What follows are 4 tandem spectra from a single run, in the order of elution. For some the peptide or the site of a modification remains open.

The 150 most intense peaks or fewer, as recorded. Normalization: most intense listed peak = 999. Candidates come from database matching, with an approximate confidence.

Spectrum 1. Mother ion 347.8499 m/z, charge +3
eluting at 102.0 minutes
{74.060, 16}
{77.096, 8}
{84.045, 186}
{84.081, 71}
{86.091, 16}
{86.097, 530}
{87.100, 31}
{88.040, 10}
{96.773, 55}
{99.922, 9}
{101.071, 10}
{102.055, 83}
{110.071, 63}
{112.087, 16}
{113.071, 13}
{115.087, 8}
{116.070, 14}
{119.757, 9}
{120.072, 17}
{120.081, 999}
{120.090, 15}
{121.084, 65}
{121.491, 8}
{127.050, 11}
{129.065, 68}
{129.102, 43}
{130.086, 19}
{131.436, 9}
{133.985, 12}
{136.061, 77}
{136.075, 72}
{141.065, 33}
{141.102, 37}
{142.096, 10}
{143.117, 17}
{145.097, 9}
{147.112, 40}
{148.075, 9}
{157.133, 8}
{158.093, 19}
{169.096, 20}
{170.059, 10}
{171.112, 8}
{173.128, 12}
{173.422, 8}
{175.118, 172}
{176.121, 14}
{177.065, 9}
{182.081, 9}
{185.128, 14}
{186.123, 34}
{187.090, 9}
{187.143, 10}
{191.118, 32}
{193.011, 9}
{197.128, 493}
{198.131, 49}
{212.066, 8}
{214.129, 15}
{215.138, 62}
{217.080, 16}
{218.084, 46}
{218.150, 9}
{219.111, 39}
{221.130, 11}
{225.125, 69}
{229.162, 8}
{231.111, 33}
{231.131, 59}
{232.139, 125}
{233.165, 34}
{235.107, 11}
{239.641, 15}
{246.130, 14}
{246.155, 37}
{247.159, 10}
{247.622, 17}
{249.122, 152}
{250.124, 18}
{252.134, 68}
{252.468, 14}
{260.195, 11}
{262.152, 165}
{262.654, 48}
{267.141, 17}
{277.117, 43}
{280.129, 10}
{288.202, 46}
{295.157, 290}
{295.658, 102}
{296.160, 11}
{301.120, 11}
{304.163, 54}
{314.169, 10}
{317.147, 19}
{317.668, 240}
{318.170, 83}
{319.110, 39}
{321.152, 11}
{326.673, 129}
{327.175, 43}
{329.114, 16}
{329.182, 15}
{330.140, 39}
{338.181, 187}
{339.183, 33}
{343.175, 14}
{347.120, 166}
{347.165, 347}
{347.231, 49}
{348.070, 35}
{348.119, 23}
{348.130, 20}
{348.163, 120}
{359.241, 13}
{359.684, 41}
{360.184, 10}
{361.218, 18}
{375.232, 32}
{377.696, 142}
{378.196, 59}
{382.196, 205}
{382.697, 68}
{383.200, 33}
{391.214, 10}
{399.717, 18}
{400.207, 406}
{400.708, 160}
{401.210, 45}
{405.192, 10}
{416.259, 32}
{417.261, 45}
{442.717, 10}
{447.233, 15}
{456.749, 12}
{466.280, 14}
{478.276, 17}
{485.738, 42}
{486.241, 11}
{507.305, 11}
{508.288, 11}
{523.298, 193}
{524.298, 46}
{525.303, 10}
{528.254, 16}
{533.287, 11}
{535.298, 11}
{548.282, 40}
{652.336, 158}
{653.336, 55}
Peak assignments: 175.118 y_1 +R, 338.181 y_2 +Y, 523.298 y_3 +K[+57.0215], 262.152 y_3++, 652.336 y_4 +E, 326.673 y_4++, 400.207 y_5++ +F, 267.141 y_5+++, 456.749 y_6++ +L, 158.093 y_1-NH3, 321.152 y_2-NH3, 317.668 y_4-H2O++, 225.125 b_2-H2O, 102.055 a_1, 215.138 a_2, 249.122 int. FE-CO, 277.117 int. FE, 84.045 Imm-E-H2O, 86.097 Imm-L/I, 112.087 Imm-R-NH3, 120.081 Imm-F, 136.075 Imm-Y, 87.100 Imm-L/I iso1, 121.084 Imm-F iso1, 176.121 y_1 iso1, 250.124 int. FE-CO iso1, 262.654 y_3++ iso1, 318.170 y_4-H2O++ iso1, 327.175 y_4++ iso1, 339.183 y_2 iso1, 400.708 y_5++ iso1, 401.210 y_5++ iso2, 524.298 y_3 iso1, 525.303 y_3 iso2, 653.336 y_4 iso1
Rank 1: ELFEK[+57.0215]YR [fair, 75%]

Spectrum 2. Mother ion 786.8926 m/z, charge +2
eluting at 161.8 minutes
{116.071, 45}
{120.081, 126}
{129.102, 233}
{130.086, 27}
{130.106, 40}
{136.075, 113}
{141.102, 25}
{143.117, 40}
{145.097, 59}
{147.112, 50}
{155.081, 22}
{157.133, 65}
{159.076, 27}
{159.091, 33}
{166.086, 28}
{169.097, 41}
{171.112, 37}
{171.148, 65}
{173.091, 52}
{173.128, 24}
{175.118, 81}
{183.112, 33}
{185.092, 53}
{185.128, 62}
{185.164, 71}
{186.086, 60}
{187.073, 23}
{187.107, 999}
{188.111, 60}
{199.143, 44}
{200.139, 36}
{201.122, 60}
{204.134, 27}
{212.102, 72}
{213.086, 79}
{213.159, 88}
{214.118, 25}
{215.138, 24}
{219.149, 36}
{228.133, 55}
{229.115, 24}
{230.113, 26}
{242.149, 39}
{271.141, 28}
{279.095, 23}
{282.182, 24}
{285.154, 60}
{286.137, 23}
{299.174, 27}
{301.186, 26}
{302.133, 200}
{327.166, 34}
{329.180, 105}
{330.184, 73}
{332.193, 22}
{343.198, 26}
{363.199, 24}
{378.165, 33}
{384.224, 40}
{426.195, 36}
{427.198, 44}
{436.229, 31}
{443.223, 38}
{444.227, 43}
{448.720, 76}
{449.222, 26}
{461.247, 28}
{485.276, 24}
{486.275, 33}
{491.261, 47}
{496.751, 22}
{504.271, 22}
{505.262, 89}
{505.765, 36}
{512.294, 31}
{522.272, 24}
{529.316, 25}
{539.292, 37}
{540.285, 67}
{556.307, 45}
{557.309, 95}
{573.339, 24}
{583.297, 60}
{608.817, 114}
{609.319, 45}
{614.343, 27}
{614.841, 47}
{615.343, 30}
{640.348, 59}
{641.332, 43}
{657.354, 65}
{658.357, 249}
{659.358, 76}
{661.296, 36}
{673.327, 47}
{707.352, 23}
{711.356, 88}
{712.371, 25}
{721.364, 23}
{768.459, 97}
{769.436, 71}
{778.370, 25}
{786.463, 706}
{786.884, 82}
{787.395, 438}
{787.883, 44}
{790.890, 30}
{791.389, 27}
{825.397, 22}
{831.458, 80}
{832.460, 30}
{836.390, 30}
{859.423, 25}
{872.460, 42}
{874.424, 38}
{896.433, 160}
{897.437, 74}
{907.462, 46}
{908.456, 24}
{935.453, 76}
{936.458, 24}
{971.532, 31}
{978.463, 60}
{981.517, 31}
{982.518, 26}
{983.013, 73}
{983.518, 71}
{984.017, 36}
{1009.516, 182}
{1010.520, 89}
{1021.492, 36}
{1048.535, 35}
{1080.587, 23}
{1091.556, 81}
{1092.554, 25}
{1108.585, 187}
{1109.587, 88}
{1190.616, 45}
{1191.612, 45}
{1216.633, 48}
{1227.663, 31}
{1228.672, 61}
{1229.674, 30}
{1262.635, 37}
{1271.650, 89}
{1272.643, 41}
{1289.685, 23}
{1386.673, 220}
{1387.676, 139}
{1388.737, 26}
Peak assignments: 187.107 y_2 +PA, 302.133 y_3 +D, 185.128 b_2 +AL, 242.149 b_3 +G, 299.174 b_4 +G, 436.229 b_5 +H, 583.297 b_6 +F, 711.356 b_7 +Q, 896.433 b_9 +GQ, 448.720 b_9++, 1009.516 b_10 +L, 505.262 b_10++, 1108.585 b_11 +V, 1271.650 b_12 +Y, 1386.673 b_13 +D, 169.097 y_2-H2O, 496.751 b_10-NH3++, 1091.556 b_11-NH3, 157.133 a_2, 981.517 a_10, 1080.587 a_11, 143.117 int. LG-CO, 171.112 int. LG, 185.092 int. DP-CO, 185.164 int. LV-CO, 186.086 int. QG, 213.086 int. DP, 213.159 int. LV, 228.133 int. LGG, 279.095 int. YD, 378.165 int. VYD, 120.081 Imm-F, 136.075 Imm-Y, 188.111 y_2 iso1, 449.222 b_9++ iso1, 505.765 b_10++ iso1, 897.437 b_9 iso1, 982.518 a_10 iso1, 1010.520 b_10 iso1, 1092.554 b_11-NH3 iso1, 1109.587 b_11 iso1, 1272.643 b_12 iso1, 1387.676 b_13 iso1
Rank 1: ALGGHFQGQLVYDPA [firm, 99%]
Monoisotopic mass: 1571.7732 Da
Share of listed intensity explained: 41%
Termini: one end was not made by the enzyme

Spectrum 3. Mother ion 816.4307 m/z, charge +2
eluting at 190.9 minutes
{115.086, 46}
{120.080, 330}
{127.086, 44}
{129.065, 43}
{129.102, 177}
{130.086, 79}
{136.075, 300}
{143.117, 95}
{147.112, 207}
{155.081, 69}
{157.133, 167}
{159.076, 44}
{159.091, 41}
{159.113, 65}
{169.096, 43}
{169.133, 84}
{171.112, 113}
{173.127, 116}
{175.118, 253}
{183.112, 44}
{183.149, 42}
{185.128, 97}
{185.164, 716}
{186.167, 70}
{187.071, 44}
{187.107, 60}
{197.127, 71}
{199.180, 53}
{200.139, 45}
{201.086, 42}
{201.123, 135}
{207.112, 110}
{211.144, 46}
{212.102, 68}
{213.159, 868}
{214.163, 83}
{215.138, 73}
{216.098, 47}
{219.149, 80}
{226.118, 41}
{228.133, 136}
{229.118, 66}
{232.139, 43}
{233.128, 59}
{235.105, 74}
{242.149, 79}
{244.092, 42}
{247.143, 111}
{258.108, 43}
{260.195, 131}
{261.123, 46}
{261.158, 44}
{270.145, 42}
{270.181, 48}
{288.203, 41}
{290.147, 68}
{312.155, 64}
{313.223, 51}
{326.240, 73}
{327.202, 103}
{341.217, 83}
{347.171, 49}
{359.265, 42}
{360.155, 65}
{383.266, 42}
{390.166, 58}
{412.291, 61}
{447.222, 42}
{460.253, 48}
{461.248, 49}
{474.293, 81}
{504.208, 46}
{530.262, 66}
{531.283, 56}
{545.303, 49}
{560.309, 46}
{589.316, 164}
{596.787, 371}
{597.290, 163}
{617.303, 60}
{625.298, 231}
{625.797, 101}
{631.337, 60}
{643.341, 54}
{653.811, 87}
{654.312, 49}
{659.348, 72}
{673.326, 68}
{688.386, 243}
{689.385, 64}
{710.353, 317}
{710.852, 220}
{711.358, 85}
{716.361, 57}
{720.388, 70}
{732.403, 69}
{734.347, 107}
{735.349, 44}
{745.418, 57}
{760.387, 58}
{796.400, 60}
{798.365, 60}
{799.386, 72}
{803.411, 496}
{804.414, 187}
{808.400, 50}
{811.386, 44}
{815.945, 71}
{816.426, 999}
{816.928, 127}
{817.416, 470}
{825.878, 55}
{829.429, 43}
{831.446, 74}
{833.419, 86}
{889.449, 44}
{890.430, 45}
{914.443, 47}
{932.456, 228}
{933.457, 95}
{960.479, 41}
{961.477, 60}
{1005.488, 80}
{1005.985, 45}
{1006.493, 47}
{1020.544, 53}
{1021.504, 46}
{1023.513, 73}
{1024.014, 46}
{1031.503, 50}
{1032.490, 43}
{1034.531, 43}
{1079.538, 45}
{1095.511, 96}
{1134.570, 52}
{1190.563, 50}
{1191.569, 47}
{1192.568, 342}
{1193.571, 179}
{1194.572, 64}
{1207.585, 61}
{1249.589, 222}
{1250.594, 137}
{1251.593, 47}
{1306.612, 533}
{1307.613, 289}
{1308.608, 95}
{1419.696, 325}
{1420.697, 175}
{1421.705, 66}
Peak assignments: 147.112 y_1 +K, 260.195 y_2 +L, 359.265 y_3 +V, 474.293 y_4 +D, 589.316 y_5 +D, 688.386 y_6 +V, 803.411 y_7 +N[+0.9840], 932.456 y_8 +E, 1095.511 y_9 +Y, 1192.568 y_10 +P, 596.787 y_10++, 1249.589 y_11 +G, 625.298 y_11++, 1306.612 y_12 +G, 653.811 y_12++, 1419.696 y_13 +L, 710.353 y_13++, 213.159 b_2 +IV, 326.240 b_3 +L, 383.266 b_4 +G, 129.102 y_1-H2O, 130.086 y_1-NH3, 914.443 y_8-H2O, 185.164 a_2, 816.426 parent++, 127.086 int. GP-CO, 143.117 int. LG-CO, 155.081 int. GP, 171.112 int. LG, 212.102 int. GGP, 228.133 int. LGG, 233.128 int. PY-CO, 261.123 int. PY, 270.181 int. VLG, 327.202 int. VLGG, 390.166 int. PYE, 136.075 Imm-Y, 186.167 a_2 iso1, 214.163 b_2 iso1, 597.290 y_10++ iso1, 625.797 y_11++ iso1, 654.312 y_12++ iso1, 689.385 y_6 iso1, 710.852 y_13++ iso1, 711.358 y_13++ iso2, 804.414 y_7 iso1, 816.928 parent++ iso1, 933.457 y_8 iso1, 1193.571 y_10 iso1, 1194.572 y_10 iso2, 1250.594 y_11 iso1, 1251.593 y_11 iso2, 1307.613 y_12 iso1, 1308.608 y_12 iso2, 1420.697 y_13 iso1, 1421.705 y_13 iso2
Rank 1: IVLGGPYEN[+0.9840]VDDVLK [firm, 99%]
Monoisotopic mass: 1630.8454 Da
Share of listed intensity explained: 62%

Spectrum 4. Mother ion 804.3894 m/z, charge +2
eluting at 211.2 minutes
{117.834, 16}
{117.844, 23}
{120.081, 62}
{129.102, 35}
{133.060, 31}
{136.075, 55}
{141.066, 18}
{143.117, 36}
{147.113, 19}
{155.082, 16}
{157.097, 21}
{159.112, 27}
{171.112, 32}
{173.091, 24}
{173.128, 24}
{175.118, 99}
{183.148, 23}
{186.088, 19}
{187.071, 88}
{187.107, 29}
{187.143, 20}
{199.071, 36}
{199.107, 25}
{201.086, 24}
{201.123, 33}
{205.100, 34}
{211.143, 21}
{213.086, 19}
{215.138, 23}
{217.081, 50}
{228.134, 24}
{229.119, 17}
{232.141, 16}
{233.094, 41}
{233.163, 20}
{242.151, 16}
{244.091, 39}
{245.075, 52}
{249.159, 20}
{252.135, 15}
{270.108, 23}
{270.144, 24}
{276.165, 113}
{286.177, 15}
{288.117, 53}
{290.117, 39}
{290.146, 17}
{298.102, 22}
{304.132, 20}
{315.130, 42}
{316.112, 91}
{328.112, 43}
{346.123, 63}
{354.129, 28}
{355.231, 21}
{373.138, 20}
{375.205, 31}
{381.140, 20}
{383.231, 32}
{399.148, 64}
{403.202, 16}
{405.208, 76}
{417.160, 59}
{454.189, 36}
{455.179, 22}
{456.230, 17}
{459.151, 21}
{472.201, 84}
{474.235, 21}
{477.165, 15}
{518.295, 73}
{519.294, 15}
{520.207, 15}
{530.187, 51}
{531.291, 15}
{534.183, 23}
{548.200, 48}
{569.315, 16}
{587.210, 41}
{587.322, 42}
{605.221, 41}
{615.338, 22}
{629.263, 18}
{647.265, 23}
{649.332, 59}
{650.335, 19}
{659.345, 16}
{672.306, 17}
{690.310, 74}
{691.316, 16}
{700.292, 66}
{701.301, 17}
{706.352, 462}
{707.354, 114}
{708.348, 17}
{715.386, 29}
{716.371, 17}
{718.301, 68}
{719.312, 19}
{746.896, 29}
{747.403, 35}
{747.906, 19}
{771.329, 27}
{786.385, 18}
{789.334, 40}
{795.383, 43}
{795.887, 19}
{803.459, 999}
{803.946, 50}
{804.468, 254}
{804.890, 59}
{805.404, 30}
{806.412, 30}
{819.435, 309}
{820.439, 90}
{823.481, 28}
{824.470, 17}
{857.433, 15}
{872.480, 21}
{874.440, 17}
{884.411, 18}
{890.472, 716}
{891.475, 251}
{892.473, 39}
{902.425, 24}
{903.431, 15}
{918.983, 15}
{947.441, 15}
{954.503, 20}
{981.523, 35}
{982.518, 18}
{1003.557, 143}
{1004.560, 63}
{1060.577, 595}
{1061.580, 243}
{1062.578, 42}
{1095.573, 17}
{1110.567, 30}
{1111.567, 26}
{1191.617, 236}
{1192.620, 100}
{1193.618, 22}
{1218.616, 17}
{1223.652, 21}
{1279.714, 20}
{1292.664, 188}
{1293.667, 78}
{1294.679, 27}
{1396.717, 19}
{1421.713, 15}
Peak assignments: 175.118 y_1 +R, 276.165 y_2 +T, 405.208 y_3 +E, 518.295 y_4 +I, 649.332 y_5 +M, 706.352 y_6 +G, 819.435 y_7 +L, 890.472 y_8 +A, 1003.557 y_9 +I, 1060.577 y_10 +G, 1191.617 y_11 +M, 1292.664 y_12 +T, 1421.713 y_13 +E, 187.071 b_2 +AS[+27.9949], 316.112 b_3 +E, 417.160 b_4 +T, 548.200 b_5 +M, 605.221 b_6 +G, 718.301 b_7 +I, 789.334 b_8 +A, 902.425 b_9 +L, 298.102 b_3-H2O, 399.148 b_4-H2O, 530.187 b_5-H2O, 587.210 b_6-H2O, 700.292 b_7-H2O, 771.329 b_8-H2O, 884.411 b_9-H2O, 288.117 a_3, 520.207 a_5, 690.310 a_7, 795.383 parent-H2O++, 143.117 int. GI-CO, 171.112 int. GI, 205.100 int. TM-CO, 217.081 int. S[+27.9949]E-CO, 233.094 int. TM, 242.151 int. GIA, 245.075 int. S[+27.9949]E, 290.117 int. TMG, 328.112 int. S[+27.9949]ET-H2O, 346.123 int. S[+27.9949]ET, 355.231 int. GIAL, 403.202 int. TMGI, 477.165 int. S[+27.9949]ETM, 519.294 y_4 iso1, 650.335 y_5 iso1, 691.316 a_7 iso1, 701.301 b_7-H2O iso1, 707.354 y_6 iso1, 795.887 parent-H2O++ iso1, 820.439 y_7 iso1, 891.475 y_8 iso1, 892.473 y_8 iso2, 903.431 b_9 iso1, 1004.560 y_9 iso1, 1061.580 y_10 iso1, 1062.578 y_10 iso2, 1192.620 y_11 iso1, 1193.618 y_11 iso2, 1293.667 y_12 iso1, 1294.679 y_12 iso2
Rank 1: AS[+27.9949]ETMGIALGMIETR [fair, 70%]; else [+27.9949]-ASETMGIALGMIETR [speculative, 15%]

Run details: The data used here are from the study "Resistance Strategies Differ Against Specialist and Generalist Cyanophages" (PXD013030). The sample: organism: Synechococcus; treatment: cyanophage infection. The protease used was trypsin. Tandem mass spectra were obtained on Q Exactive by means of HCD fragmentation.